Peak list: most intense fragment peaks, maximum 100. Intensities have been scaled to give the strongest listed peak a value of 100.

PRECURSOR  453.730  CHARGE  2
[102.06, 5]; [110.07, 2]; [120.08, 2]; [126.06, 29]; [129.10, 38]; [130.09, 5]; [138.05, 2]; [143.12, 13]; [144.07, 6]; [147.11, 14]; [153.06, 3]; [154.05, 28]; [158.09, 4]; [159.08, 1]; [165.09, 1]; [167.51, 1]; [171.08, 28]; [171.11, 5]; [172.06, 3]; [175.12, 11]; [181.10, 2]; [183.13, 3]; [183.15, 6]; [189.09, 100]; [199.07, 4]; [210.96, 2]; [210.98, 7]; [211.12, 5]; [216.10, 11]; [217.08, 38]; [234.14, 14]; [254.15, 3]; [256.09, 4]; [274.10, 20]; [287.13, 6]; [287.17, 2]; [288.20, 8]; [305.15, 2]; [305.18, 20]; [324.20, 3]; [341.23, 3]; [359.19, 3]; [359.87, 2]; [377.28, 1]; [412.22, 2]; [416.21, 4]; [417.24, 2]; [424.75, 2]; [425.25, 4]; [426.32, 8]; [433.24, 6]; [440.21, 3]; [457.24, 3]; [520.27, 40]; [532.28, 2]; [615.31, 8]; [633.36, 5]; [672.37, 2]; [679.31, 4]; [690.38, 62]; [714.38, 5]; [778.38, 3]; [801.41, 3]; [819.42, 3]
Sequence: SEGISQASK (0.99)
Modified residues: none
Chemical formula: C36H63N11O16
Calculated monoisotopic mass: 905.4454 Da
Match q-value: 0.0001
Protein's organism: Bacillus subtilis
Measured neutral mass: 905.445 Da
Order not shown by the fragments: none
Interpreted peaks: 102.06 is immonium E | 129.10 is y1-H2O | 130.09 is y1-NH3 | 143.12 is GI-CO internal | 147.11 is y1 | 159.08 is AS internal | 171.11 is GI internal | 189.09 is a2 | 199.07 is b2-H2O | 216.10 is SQ internal | 217.08 is b2 | 234.14 is y2 | 256.09 is b3-H2O | 274.10 is b3 | 287.13 is SQA internal | 287.17 is y3-H2O | 305.18 is y3 | 416.21 is y4-NH3 | 433.24 is y4 | 520.27 is y5 | 633.36 is y6 | 672.37 is y7-H2O | 690.38 is y7 | 801.41 is y8-H2O | 819.42 is y8

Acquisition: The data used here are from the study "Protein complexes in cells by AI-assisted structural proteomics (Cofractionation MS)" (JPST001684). The sample analysed here came from Bacillus subtilis subsp. subtilis str. 168. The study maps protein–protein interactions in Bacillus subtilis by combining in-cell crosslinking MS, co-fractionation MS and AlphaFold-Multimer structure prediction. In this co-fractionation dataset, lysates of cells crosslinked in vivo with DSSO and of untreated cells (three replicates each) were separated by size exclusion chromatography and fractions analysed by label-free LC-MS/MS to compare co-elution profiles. Sample details: strain: 168. The digest was prepared with trypsin. MS used: Q Exactive.